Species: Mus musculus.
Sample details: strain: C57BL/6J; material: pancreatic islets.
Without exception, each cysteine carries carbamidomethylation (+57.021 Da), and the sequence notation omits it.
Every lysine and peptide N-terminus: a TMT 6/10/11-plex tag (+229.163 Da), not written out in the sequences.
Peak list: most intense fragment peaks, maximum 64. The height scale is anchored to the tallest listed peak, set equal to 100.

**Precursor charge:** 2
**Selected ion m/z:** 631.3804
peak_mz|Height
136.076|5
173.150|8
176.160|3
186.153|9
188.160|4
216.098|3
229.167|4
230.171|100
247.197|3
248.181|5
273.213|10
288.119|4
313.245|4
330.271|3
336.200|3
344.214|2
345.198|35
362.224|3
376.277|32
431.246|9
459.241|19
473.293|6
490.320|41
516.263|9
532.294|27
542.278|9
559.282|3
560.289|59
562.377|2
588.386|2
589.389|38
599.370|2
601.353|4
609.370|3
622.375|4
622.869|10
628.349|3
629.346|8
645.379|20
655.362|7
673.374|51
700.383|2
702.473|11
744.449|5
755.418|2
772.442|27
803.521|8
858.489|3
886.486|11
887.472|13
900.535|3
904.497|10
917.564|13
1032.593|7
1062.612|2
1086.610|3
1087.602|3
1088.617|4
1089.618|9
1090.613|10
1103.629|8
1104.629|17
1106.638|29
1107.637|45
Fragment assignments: 376.277 [y_1] | 490.320 [y_2] | 589.389 [y_3] | 702.473 [y_4] | 803.521 [y_5] | 917.564 [y_6] | 345.198 [b_1] | 459.241 [b_2] | 560.289 [b_3] | 673.374 [b_4] | 772.442 [b_5] | 886.486 [b_6] | 473.293 [y_2-NH3] | 900.535 [y_6-NH3] | 542.278 [b_3-H2O] | 655.362 [b_4-H2O] | 755.418 [b_5-NH3] | 431.246 [a_2] | 532.294 [a_3] | 645.379 [a_4] | 744.449 [a_5] | 858.489 [a_6] | 622.375 [precursor-H2O 2+] | 622.869 [precursor-NH3 2+] | 216.098 [NT internal] | 230.171 [whole tag]
Rank 1: N(deam)NTIVNK
Assignment confidence: 0.98
Runners-up: none in contention
Modified residues: deamidation on N1 | Source protein: Lysosomal alpha-glucosidase (Gaa, P70699) | Protein's organism: Mus musculus | Measured neutral mass: 1260.746 Da